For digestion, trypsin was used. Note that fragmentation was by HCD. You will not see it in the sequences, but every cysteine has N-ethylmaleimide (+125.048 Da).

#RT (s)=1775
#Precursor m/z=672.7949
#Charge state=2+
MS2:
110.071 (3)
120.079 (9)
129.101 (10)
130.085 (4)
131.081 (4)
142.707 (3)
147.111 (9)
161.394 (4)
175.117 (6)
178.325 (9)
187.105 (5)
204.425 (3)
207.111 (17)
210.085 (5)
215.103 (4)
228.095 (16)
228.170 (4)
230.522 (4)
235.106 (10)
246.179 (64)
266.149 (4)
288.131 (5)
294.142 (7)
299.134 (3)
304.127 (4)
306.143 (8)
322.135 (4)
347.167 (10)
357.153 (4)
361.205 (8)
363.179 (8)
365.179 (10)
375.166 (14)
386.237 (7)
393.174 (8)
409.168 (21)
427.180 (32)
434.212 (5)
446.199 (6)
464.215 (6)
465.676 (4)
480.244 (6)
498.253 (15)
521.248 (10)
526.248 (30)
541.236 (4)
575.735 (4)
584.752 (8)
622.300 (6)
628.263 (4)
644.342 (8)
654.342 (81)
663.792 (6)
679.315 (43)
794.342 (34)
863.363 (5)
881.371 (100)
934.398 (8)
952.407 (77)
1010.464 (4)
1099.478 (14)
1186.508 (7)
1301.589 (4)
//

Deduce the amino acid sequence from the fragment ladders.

Precursor neutral mass is 1343.575 Da (m/z 672.7949, charge state 2+).

y-ion series, C-terminus onward, starting at 19.018 (water plus a proton):
y1 175.117: +156.099 = R
y3 363.179: +188.062 = possibly G + M, or S + T (order not shown)
y4 434.212: +71.033 = A
y5 521.248: +87.036 = S
y6 622.300: +101.052 = T
y7 679.315: +57.015 = G
y8 794.342: +115.027 = a mass that would fit D
y9 881.371: +87.029 = S
y10 952.407: +71.036 = A
y11 1099.478: +147.071 = F
y12 1186.508: +87.030 = S
From the final y ion to the full peptide (MH+): 158.07 = possibly A + S, or G + T (order not shown)

For the b series, read from the N-terminus and start from a proton (1.007):
b(n) 393.174: +392.167 = an unresolved gap
b(n) 464.215: +71.041 = A

Together the steps give [158.07]SFAS[115.027]GTSA[188.062]R, with each open stretch written as its mass.

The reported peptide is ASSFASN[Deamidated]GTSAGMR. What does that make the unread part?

158.07: AS, 158.069 by calculation
115.027: N[Deamidated], 115.027 by calculation
188.062: GM, 188.062 by calculation
The whole peptide comes to 1343.578 Da, against 1343.575 measured.

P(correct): 0.99
What each peak is: 175.117 y(1)+; 363.179 y(3)+; 434.212 y(4)+; 521.248 y(5)+; 622.300 y(6)+; 679.315 y(7)+; 794.342 y(8)+; 881.371 y(9)+; 952.407 y(10)+; 1099.478 y(11)+; 1186.508 y(12)+; 393.174 b(4)+; 464.215 b(5)+; 863.363 y(9)-H2O+; 934.398 y(10)-H2O+; 541.236 y(11)-H2O++; 584.752 y(12)-H2O++; 628.263 y(13)-H2O++; 228.095 b(3)-H2O+; 375.166 b(4)-H2O+; 446.199 b(5)-H2O+; 131.081 a(2)+; 365.179 a(4)+; 663.792 precursor-H2O++; 207.111 internal SF-CO; 235.106 internal SF; 288.131 internal SFA-H2O; 304.127 internal SSF-H2O; 306.143 internal SFA; 322.135 internal SSF; 120.079 immonium F